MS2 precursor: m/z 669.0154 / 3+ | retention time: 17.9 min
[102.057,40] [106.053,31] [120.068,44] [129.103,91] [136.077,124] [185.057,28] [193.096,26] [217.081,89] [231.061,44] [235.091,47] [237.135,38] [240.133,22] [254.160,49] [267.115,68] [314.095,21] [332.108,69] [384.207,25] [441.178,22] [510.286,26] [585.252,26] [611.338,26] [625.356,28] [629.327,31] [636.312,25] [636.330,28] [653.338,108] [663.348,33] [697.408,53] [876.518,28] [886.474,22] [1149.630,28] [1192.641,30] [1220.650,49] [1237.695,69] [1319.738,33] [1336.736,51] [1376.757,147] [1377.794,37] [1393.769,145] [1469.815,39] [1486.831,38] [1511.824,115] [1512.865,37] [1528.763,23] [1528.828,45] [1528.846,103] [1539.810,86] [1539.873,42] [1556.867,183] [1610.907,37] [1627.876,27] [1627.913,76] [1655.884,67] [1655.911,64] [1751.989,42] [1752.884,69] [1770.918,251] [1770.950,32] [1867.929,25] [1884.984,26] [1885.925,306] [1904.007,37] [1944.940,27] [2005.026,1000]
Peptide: RPGRGEPRFIAVGYVDDT (0.99)
Molecular formula: C88H137N27O27
Theoretical neutral mass: 2004.0177 Da
Precursor error: +3.3 ppm
Share of listed intensity explained: 69%
Bond coverage: 9 of 17
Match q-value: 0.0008
From protein: HLA class I histocompatibility antigen, A alpha chain (HLA-A, P04439)
Precursor neutral mass: 2004.024 Da
Order not shown by the fragments: R1-P2, G3-E6, P7-A11
Annotation:
[102.057,40] [y1-H2O] [106.053,31] [unassigned] [120.068,44] [y1] [129.103,91] [unassigned] [136.077,124] [Y immonium] [185.057,28] [unassigned] [193.096,26] [unassigned] [217.081,89] [y2-H2O] [231.061,44] [int(DD)] [235.091,47] [y2] [237.135,38] [b2-NH3] [240.133,22] [unassigned] [254.160,49] [b2] [267.115,68] [unassigned] [314.095,21] [unassigned] [332.108,69] [y3-H2O] [384.207,25] [unassigned] [441.178,22] [unassigned] [510.286,26] [unassigned] [585.252,26] [unassigned] [611.338,26] [unassigned] [625.356,28] [a6] [629.327,31] [unassigned] [636.312,25] [unassigned] [636.330,28] [b6-NH3] [653.338,108] [b6] [663.348,33] [p-NH3+++] [697.408,53] [b13++] [876.518,28] [unassigned] [886.474,22] [unassigned] [1149.630,28] [b10-NH3] [1192.641,30] [unassigned] [1220.650,49] [b11-NH3] [1237.695,69] [b11] [1319.738,33] [b12-NH3] [1336.736,51] [b12] [1376.757,147] [b13-NH3] [1377.794,37] [unassigned] [1393.769,145] [b13] [1469.815,39] [unassigned] [1486.831,38] [unassigned] [1511.824,115] [unassigned] [1512.865,37] [unassigned] [1528.763,23] [unassigned] [1528.828,45] [unassigned] [1528.846,103] [a14] [1539.810,86] [b14-NH3] [1539.873,42] [unassigned] [1556.867,183] [b14] [1610.907,37] [unassigned] [1627.876,27] [unassigned] [1627.913,76] [a15] [1655.884,67] [unassigned] [1655.911,64] [b15] [1751.989,42] [unassigned] [1752.884,69] [b16-H2O] [1770.918,251] [unassigned] [1770.950,32] [b16] [1867.929,25] [b17-H2O] [1884.984,26] [unassigned] [1885.925,306] [b17] [1904.007,37] [unassigned] [1944.940,27] [unassigned] [2005.026,1000] [p]

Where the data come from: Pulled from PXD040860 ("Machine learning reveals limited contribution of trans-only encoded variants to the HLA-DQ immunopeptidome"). Derived from Homo sapiens. These peptides were analyzed without prior protease digestion. MS used: TripleTOF 5600.